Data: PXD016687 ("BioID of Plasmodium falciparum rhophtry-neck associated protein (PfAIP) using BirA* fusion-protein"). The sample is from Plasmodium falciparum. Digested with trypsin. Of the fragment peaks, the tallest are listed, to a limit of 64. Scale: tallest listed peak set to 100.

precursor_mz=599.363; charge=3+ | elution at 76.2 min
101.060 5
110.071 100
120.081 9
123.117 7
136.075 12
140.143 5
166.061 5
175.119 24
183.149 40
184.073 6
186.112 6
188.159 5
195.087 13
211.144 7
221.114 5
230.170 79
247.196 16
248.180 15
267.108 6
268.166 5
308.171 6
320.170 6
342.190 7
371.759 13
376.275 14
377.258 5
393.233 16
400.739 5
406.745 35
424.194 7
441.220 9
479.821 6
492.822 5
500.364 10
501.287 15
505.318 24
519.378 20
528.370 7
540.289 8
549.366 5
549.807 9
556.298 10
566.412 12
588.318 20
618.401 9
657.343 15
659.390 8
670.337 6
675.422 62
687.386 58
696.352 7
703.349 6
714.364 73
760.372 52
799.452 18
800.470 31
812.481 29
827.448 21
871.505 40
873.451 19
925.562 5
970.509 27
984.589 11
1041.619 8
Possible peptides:
  [+229.1629]-VGDSVIAIHGIK[+229.1629]E - 0.99
Modified residues: a TMT 6/10/11-plex tag on the N-terminus and a TMT 6/10/11-plex tag on K12 | Formula: C75[13C]8H140N18[15N]2O23 | Calculated mass: 1795.0609 Da | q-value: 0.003 | Protein match: Pyruvate kinase (PF3D7_0626800, C6KTA4) | Location: 484-496 | Species: Plasmodium falciparum | Stretches of unproven order: V1-D3, K12-E13
Assignments:
110.071: imm. H
230.170: cleaved tag
308.171: int IHG
406.745: y5++
501.287: b3
505.318: y2
528.370: int GIK[+229.1629]
588.318: b4
618.401: y3
659.390: a5
675.422: y4
687.386: b5
800.470: b6
812.481: y5
871.505: b7
925.562: y6
984.589: b8